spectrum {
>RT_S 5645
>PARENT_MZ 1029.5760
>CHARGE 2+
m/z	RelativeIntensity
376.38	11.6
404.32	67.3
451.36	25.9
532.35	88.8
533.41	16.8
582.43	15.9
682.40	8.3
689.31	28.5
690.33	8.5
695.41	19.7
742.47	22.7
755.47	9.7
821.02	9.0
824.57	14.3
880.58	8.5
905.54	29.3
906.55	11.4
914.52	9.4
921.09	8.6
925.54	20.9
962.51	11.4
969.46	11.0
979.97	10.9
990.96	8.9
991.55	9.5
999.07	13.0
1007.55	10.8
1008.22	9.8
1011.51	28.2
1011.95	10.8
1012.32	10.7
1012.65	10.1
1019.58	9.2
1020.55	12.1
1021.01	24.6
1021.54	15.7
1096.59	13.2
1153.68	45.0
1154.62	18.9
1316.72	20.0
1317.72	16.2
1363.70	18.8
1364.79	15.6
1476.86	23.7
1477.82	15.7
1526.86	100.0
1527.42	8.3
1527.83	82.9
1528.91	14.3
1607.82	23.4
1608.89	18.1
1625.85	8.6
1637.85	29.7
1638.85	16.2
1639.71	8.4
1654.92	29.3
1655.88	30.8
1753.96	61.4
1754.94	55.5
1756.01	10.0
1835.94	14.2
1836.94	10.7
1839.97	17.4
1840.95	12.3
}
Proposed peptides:
  (itraq8)-VQPIYGGTNEIMK(itraq8): 99%
Elemental formula: C78[13C]14H152N22[15N]2O26S
Calculated mass: 2057.1441 Da
Precursor error: -3.2 ppm
Intensity explained: 57%
Bond coverage: 10 of 12
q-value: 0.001
Protein match: Long-chain specific acyl-CoA dehydrogenase, mitochondrial (Acadl, P15650)
Ions assigned: 1526.86 -> y11+, 532.35 -> b2+, 404.32 -> b1+, 1153.68 -> y8+, 1655.88 -> y12+ isotope, 1637.85 -> y12-NH3+, 905.54 -> b5+, 1654.92 -> y12+, 451.36 -> y1+, 1476.86 -> b11+, 1607.82 -> b12+, 742.47 -> b4+, 1316.72 -> y9+, 695.41 -> y3+, 1154.62 -> y8+ isotope, 1363.70 -> b10+, 1608.89 -> b12+ isotope, 533.41 -> b2+ isotope, 1638.85 -> y12-NH3+ isotope, 1317.72 -> y9+ isotope, 582.43 -> y2+, 1477.82 -> b11+ isotope, 1364.79 -> b10+ isotope, 824.57 -> y4+, 1096.59 -> y7+, 1020.55 -> prec-H2O++, 376.38 -> a1+, 906.55 -> b5+ isotope, 962.51 -> b6+, 1019.58 -> b7+

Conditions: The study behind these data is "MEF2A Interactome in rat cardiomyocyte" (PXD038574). The sample was taken from Rattus norvegicus. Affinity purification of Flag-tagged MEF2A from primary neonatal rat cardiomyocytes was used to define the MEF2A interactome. Anti-Flag magnetic bead IP, acidic elution, trypsin digestion, iTRAQ 6-plex labelling, pooled, C18 desalting and high-pH reversed-phase fractionation; nano-LC C18 on Orbitrap Fusion with SPS-MS3 quantification. Sample conditions: strain: Sprague Dawley; material: primary neonatal cardiomyocytes; treatment: anti-Flag immunoprecipitation; medium: DMEM/F12 with 10% fetal bovine serum; mixed conditions: 3 Flag-MEF2A transfected and 3 non-transfected control IPs. Proteolytic enzyme: trypsin. For these measurements the instrument was Orbitrap Fusion and fragmentation was done by CID. Fragments were measured at unit resolution, so match them within 0.5 m/z.